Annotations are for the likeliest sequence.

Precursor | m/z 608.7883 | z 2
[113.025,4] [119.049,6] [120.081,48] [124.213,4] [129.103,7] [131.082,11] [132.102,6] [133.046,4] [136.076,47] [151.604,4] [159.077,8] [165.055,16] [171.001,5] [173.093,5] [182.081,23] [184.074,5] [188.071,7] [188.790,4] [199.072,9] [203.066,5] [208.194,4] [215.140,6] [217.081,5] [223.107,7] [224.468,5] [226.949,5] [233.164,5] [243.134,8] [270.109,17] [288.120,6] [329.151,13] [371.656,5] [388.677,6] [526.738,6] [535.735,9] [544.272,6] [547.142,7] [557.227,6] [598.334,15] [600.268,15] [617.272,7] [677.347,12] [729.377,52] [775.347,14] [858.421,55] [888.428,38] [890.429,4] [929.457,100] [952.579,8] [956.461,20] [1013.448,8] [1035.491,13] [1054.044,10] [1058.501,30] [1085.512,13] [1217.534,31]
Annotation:
182.081: y1 +Y
329.151: y2 +F
598.334: y4 +RL
729.377: y5 +M
858.421: y6 +E
929.457: y7 +A
1058.501: y8 +E
159.077: b2 +AS
288.120: b3 +E
775.347: b7
888.428: b8 +L
1035.491: b9 +F
270.109: b3-H2O
131.082: a2
199.072: SE-H2O internal
217.081: SE internal
120.081: imm F
136.076: imm Y
Interpretation: ASEAEMRLFY (firm, 99%)
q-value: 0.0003; Protein: Probable ATP-dependent RNA helicase DHX37 (DHX37, Q8IY37); Residues: 105-114; Observed mass: 1215.562 Da

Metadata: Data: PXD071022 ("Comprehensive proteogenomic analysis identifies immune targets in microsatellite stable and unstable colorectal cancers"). The sample derives from Homo sapiens. Which protease was used? None; the peptides were measured undigested. Measurements were performed with Orbitrap Ascend as the instrument.